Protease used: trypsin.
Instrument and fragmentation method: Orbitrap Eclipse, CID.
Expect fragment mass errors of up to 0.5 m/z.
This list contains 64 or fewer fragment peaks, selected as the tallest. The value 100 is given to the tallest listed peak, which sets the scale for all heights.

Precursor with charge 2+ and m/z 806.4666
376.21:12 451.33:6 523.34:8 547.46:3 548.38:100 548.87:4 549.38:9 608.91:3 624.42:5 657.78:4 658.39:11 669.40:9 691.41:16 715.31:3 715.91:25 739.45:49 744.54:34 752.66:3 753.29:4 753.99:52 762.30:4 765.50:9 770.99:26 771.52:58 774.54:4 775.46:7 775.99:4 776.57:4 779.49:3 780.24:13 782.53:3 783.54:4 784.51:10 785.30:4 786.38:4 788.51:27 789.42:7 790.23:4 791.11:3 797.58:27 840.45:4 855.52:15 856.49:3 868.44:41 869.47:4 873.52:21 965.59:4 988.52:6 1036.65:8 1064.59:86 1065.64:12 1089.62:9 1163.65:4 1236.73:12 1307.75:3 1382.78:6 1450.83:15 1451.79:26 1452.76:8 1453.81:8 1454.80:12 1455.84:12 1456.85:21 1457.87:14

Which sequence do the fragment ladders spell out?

The neutral mass of the precursor (m/z 806.4666, 2+) is 1610.919 Da.

y ions read from the C-terminal end; the starting point is water plus a proton (19.018):
y1 451.33: +432.31 = K(+304.21)
y2 548.38: +97.05 = P
y4 744.54: +196.16 = perhaps P + V (order unknown)
y5 873.52: +128.98 = E
y6 988.52: +115.00 = D
y7 1089.62: +101.10 = T
y8 1236.73: +147.11 = F
Step from the last y ion to MH+: 375.20 = A with the terminal +304.21

The b series goes from the N-terminus, and its starting value is a proton (1.007):
b1 376.21: +375.20 = A with the terminal +304.21
b2 523.34: +147.13 = F
b3 624.42: +101.08 = T
b4 739.45: +115.03 = D
b5 868.44: +128.99 = E
b6 965.59: +97.15 = P
b7 1064.59: +99.00 = V
From: last b ion; to: whole peptide (MH+ - H2O); difference: 529.33 = perhaps K(+304.21) + P (order unknown)

(tmtpro)-AFTDEPVPK(tmtpro) matches; calculated mass 1610.917 Da.

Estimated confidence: 0.99
Fragment assignments:
376.21: b1
451.33: y1
523.34: b2
548.38: y2
624.42: b3
739.45: b4
744.54: y4
797.58: p-H2O++
840.45: a5
855.52: y5-H2O
868.44: b5
869.47: b5 isotope
873.52: y5
965.59: b6
988.52: y6
1036.65: a7
1064.59: b7
1065.64: b7 isotope
1089.62: y7
1236.73: y8